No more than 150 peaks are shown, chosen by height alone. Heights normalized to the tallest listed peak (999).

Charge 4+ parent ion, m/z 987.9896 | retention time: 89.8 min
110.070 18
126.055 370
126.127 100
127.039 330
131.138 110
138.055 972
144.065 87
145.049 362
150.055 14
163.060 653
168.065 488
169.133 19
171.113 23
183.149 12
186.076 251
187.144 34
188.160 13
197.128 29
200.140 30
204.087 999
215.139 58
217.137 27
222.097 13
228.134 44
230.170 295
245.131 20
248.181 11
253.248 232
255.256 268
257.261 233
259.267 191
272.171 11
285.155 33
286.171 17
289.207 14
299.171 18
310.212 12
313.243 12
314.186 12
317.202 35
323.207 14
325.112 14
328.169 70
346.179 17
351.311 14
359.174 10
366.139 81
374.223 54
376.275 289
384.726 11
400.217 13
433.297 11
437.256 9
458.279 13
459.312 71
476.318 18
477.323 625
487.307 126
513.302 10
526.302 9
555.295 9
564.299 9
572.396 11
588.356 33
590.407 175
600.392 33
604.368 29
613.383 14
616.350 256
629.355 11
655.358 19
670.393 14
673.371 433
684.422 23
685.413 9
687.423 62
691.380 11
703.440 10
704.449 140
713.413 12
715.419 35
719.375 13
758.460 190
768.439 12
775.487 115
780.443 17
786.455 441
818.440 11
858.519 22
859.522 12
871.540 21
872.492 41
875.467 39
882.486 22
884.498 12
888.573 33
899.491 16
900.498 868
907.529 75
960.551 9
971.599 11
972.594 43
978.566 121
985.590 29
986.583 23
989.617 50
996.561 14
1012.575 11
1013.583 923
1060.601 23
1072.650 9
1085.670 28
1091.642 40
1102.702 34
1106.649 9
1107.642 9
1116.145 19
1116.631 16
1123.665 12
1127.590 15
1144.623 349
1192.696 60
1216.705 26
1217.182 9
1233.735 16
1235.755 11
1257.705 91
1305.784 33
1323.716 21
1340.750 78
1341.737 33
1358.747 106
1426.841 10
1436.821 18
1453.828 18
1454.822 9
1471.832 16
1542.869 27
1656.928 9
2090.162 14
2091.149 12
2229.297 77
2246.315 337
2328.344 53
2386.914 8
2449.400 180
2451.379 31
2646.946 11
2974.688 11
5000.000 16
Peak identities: 376.275 y_1, 477.323 y_2, 590.407 y_3, 704.449 y_4, 775.487 y_5, 888.573 y_6, 989.617 y_7, 1102.702 y_8, 1233.735 y_9, 317.202 b_1, 374.223 b_2, 487.307 b_3, 616.350 b_4, 673.371 b_5, 786.455 b_6, 900.498 b_7, 1013.583 b_8, 1144.623 b_9, 1257.705 b_10, 1358.747 b_11, 1471.832 b_12, 1542.869 b_13, 572.396 y_3-H2O, 687.423 y_4-NH3, 758.460 y_5-NH3, 871.540 y_6-NH3, 972.594 y_7-NH3, 1085.670 y_8-NH3, 1216.705 y_9-NH3, 655.358 b_5-H2O, 882.486 b_7-H2O, 996.561 b_8-NH3, 1127.590 b_9-NH3, 1340.750 b_11-H2O, 1453.828 b_12-H2O, 289.207 a_1, 459.312 a_3, 588.356 a_4, 985.590 a_8, 1116.631 a_9, 138.055 HexNAc fragment oxonium, 144.065 HexNAc fragment oxonium, 168.065 HexNAc-2H2O oxonium, 186.076 HexNAc-H2O oxonium, 204.087 HexNAc oxonium, 366.139 HexHexNAc oxonium, 2246.315 Y0, 2449.400 Y1, 171.113 int(GL), 187.144 int(LT-CO), 197.128 int(LT-H2O), 200.140 int(LN-CO), 215.139 int(LT), 217.137 int(LM-CO), 228.134 int(LN), 245.131 int(LM), 285.155 int(GLN), 299.171 int(LAN), 328.169 int(MLT-H2O), 346.179 int(MLT), 359.174 int(NLM), 400.217 int(TLAN), 230.170 intact tag, 126.127 reporter ion, 131.138 reporter ion, 1454.822 b_12-H2O isotope
Best candidate: (+229.16)-SGLEGLNLMLTLANITK(+229.16) with an N-glycan of about 1703 Da, composition not settled, probability 0.90

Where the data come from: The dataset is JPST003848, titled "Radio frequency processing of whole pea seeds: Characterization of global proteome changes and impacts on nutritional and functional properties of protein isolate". The analysed material came from Lathyrus oleraceus subsp. oleraceus. Experimental condition: material: seed protein isolate. The peptides result from digestion with trypsin. Spectrometer: Q Exactive.